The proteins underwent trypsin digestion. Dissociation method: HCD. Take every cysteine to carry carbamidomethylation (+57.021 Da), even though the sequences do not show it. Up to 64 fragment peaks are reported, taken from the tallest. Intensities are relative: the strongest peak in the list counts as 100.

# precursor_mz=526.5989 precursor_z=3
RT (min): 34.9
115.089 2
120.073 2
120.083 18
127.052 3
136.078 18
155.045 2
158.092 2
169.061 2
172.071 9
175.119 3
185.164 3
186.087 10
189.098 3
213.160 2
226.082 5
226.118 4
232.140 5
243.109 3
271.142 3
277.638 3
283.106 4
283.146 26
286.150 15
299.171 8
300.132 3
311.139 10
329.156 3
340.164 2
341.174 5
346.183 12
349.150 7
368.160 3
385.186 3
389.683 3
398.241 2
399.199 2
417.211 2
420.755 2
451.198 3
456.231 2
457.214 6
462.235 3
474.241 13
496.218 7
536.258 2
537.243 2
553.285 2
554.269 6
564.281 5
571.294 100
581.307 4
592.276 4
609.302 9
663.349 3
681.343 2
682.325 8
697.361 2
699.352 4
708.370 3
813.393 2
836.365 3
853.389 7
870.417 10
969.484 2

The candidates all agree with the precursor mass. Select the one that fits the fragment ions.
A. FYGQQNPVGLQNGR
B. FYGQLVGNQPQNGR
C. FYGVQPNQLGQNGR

Answer: B (FYGQLVGNQPQNGR). b and y ions that find a matching peak: 7 for A, 15 for B and 6 for C.

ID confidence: 0.99
Interpreted peaks: 120.083 F immonium, 136.078 Y immonium, 158.092 y1-NH3, 172.071 internal-GN, 175.119 y1, 185.164 internal-LV-CO, 186.087 internal-GQ, 213.160 internal-LV, 226.118 internal-QP, 232.140 y2, 243.109 internal-NQ, 271.142 internal-VGN, 277.638 y5-NH3++, 283.146 a2, 286.150 y5++, 299.171 internal-GQL, 300.132 internal-GNQ, 311.139 b2, 329.156 y3-NH3, 340.164 a3, 346.183 y3, 349.150 internal-YGQ, 368.160 b3, 398.241 internal-GQLV, 399.199 internal-VGNQ, 456.231 y4-H2O, 457.214 y4-NH3, 462.235 internal-YGQL, 474.241 y4, 496.218 b4, 554.269 y5-NH3, 571.294 y5, 581.307 a5, 592.276 b5-NH3, 609.302 b5, 682.325 y6-NH3, 699.352 y6, 708.370 b6, 813.393 y7, 853.389 y8-NH3, 870.417 y8, 969.484 y9